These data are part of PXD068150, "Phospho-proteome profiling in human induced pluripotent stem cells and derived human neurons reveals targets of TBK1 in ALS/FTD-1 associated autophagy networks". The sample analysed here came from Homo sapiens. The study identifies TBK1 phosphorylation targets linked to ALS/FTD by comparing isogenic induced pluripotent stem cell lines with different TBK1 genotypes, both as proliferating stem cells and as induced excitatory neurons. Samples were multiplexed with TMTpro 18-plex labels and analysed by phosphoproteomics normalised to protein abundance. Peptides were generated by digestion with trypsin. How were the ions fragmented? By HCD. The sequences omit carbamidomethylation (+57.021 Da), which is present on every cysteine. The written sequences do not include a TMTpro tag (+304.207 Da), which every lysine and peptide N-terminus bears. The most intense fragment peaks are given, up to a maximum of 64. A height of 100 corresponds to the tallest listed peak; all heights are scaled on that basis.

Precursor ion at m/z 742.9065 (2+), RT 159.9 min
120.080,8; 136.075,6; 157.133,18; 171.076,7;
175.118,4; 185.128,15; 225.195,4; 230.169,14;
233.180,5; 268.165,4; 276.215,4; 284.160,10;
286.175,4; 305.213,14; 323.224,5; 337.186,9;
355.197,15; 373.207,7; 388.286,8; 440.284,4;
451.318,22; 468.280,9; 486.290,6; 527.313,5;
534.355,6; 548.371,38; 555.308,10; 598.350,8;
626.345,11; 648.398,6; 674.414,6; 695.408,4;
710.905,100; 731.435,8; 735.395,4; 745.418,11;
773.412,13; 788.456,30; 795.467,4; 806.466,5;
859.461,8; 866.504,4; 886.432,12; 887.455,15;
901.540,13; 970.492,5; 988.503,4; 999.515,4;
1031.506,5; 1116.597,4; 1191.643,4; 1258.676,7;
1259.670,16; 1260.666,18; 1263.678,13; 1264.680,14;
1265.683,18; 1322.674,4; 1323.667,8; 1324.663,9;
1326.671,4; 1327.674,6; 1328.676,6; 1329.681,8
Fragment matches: y1 (451.318); y2 (598.350); y3 (745.418); y4 (859.461); b1 (468.280); b2 (555.308); b3 (626.345); b5 (887.455); y2-CH4SO (534.355); y4-CH4SO (795.467); y5-CH4SO (866.504); y6-H2O (999.515); b6-CH4SO (970.492); a1 (440.284); a2 (527.313); parent-CH4SO++ (710.905); immonium F (120.080); immonium Y (136.075); tag ion (305.213)
Peptide matches: {"YSANFM[+15.9949]K": "99%"}
PTMs: oxidation on M6
Precursor mass error: -0.4 ppm
Intensity explained: 38%
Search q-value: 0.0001
Source protein: Zinc finger protein 548 (ZNF548, Q8NEK5)